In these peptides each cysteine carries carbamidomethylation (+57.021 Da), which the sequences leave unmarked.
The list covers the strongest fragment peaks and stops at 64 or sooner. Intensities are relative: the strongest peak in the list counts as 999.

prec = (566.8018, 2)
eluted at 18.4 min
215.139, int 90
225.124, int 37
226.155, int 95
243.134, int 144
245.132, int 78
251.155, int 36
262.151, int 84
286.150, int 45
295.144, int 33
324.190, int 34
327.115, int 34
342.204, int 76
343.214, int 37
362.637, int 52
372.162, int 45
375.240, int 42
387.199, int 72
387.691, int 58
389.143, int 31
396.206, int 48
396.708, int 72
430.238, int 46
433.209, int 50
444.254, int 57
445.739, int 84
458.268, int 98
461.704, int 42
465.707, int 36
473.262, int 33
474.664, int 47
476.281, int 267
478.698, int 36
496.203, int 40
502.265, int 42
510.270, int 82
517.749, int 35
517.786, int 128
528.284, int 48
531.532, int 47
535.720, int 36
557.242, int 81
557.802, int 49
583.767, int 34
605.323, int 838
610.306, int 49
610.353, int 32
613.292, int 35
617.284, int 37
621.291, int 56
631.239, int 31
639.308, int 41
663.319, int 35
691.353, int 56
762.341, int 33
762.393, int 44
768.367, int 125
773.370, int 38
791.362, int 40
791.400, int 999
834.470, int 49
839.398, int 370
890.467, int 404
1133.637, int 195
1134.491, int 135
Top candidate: EIVWETLSR
Reliability: 99%
Competing matches: -
Modified residues: none
Calculated mass: 1131.5924 Da
Bonds covered: 6 of 8
Source protein: Probable DNA 3'-5' helicase RecG (Amuc_1212, B2URF2)
Protein positions: 187-195
Organism: Akkermansia muciniphila
Measured neutral mass: 1131.589 Da
Peaks accounted for: a2 (215.139); b2-H2O (225.124); b2 (243.134); y2 (262.151); b3-H2O (324.190); b3 (342.204); y3 (375.240); y6-H2O 2+ (387.199); y6-NH3 2+ (387.691); y6 2+ (396.206); y7 2+ (445.739); y4-H2O (458.268); y4 (476.281); b4-H2O (510.270); b4 (528.284); prec-H2O 2+ (557.802); y5 (605.323); b5-H2O (639.308); y6 (791.400); y7 (890.467)

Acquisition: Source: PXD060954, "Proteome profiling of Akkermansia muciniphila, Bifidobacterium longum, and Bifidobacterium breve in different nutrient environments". The sample analysed here came from Akkermansia muciniphila ATCC BAA-835. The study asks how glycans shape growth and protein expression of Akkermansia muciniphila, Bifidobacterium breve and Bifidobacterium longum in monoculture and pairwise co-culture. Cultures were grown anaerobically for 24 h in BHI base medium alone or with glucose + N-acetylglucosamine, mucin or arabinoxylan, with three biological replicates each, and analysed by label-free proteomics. The sample: strain: ATCC BAA-835; treatment: monoculture; medium: BHI base medium; material: cell pellet; time: 24 h. Peptides were produced with trypsin as the protease. The instrument was timsTOF Pro.